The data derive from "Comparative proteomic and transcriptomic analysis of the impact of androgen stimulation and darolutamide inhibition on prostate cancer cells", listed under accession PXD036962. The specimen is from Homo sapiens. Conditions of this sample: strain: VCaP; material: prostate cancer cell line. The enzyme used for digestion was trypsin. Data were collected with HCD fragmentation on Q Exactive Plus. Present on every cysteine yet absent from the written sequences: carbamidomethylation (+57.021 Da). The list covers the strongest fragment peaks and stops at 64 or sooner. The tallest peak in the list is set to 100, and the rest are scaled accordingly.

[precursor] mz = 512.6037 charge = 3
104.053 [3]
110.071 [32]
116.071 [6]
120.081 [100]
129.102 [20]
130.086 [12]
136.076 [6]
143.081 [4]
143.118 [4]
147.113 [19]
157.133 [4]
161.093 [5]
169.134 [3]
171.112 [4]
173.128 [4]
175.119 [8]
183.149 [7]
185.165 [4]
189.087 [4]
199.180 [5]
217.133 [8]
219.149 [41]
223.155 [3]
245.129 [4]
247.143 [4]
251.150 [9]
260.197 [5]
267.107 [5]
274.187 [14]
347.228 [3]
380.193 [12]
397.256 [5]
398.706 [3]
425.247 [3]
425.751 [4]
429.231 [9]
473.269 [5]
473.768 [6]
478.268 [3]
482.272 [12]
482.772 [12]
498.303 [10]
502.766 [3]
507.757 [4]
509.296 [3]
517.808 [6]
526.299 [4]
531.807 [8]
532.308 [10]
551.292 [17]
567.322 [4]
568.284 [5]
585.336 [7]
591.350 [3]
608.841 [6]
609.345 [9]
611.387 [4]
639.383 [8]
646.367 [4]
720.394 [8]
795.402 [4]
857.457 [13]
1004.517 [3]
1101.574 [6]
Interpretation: FVSTPFHEIMSLK
Confidence: almost certain
Close rivals: none found
Modified residues: none | Chemical formula: C72H110N16O19S | Error: +2.5 ppm | Explained intensity: 60% | Cleavages seen: 10 of 12 | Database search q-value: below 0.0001 | Measured neutral mass: 1534.789 Da
Peak annotations: 104.05 is imm M; 110.07 is imm H; 120.08 is imm F; 129.10 is y1-H2O; 130.09 is y1-NH3; 147.11 is y1; 161.09 is ST-CO internal; 189.09 is ST internal; 217.13 is PF-CO internal; 219.15 is a2; 245.13 is PF internal; 247.14 is b2; 260.20 is y2; 267.11 is HE internal; 347.23 is y3; 380.19 is HEI internal; 429.23 is y7++; 478.27 is y4; 502.77 is y8++; 551.29 is y9++; 591.35 is y5; 720.39 is y6; 857.46 is y7; 1004.52 is y8; 1101.57 is y9